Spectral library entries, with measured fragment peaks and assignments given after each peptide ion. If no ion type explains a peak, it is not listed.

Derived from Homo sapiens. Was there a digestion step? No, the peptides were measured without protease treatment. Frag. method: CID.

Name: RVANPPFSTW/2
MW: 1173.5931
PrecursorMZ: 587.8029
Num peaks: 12
306.1453 115 y(2)
327.2121 94 b(3)
393.1760 86 y(3)
441.2572 999 b(4)
476.7535 321 b(9)-18(2+)
485.7544 127 b(9)(2+)
578.7934 552 p-18(2+)
734.3518 900 y(6)
782.4400 290 b(7)
848.3873 113 y(7)
869.4586 135 b(8)
970.5112 373 b(9)
How sure: almost certain